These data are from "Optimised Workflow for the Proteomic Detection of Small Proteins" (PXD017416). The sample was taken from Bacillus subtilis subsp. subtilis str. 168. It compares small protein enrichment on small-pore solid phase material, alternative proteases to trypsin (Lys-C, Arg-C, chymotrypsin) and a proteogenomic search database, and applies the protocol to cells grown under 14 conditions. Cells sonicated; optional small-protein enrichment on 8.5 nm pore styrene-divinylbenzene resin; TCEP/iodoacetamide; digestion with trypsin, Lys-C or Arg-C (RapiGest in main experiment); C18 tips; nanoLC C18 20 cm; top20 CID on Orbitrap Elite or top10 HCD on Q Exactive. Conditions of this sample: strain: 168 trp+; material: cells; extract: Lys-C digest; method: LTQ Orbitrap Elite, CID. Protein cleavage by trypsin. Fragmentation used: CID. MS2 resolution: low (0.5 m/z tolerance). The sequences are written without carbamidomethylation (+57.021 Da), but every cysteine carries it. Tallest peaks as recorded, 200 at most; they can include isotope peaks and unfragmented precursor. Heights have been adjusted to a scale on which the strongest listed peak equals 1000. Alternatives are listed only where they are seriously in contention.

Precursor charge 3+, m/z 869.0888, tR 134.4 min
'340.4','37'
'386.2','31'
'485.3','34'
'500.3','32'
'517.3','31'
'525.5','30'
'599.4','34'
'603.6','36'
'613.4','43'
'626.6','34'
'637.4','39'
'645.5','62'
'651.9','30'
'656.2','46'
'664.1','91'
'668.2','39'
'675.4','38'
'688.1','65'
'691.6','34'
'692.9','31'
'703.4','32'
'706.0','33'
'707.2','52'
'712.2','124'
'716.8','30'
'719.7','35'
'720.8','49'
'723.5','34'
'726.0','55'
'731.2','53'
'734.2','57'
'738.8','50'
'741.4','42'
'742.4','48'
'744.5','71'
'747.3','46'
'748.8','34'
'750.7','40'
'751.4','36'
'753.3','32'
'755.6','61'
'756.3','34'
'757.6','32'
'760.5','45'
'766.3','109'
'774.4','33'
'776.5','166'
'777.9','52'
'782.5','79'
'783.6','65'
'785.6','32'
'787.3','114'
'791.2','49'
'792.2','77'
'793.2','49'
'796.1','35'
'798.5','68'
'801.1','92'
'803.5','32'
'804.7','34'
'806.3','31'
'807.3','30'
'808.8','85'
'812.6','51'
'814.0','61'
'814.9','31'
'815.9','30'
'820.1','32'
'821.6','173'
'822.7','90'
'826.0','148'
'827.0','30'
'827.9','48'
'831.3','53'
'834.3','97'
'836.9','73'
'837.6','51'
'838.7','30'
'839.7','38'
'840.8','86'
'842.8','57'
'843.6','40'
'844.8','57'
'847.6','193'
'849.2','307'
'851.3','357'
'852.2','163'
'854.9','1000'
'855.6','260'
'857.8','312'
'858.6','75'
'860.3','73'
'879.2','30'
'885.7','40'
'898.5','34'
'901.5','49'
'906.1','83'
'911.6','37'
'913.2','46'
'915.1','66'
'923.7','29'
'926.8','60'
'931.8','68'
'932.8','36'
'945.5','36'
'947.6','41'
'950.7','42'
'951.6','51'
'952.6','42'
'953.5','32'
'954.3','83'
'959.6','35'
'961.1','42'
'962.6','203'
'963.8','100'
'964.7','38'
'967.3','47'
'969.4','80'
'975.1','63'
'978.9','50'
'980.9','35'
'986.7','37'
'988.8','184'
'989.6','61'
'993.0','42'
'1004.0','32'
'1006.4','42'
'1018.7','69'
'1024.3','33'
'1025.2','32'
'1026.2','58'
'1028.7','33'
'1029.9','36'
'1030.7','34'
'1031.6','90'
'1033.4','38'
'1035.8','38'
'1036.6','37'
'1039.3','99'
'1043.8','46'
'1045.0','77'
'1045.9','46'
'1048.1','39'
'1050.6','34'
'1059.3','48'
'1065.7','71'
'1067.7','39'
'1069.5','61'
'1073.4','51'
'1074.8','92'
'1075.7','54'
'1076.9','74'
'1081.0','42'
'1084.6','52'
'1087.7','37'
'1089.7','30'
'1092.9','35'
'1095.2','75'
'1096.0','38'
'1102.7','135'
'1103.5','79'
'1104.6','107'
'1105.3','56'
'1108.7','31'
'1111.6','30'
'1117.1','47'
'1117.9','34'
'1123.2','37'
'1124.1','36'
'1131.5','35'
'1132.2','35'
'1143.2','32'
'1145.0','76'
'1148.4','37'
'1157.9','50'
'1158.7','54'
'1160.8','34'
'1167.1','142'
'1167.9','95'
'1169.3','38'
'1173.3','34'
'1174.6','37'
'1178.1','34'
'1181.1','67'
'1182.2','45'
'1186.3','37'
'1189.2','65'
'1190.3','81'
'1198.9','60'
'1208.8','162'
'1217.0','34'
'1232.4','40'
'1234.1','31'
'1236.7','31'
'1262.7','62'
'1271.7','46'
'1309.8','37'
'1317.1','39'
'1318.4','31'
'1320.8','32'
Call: (carb)-TKEDIFQQMDHNLSVMEAAVQK
Confidence in the match: about even, 55%
Could also be: TK(carb)EDIFQQMDHNLSVMEAAVQK - less likely, 25%
Localization is not certain.
From protein: Probable L-serine dehydratase, alpha chain (sdaAA, O34607)
Position in protein: 34-55
Annotated peaks, taking the likeliest candidate:
851.3: y15++
962.6: y9+
988.8: y17++
776.5: y7+
1167.1: y20++
1102.7: y19++
787.3: y14++
766.3: b12++
664.1: y12++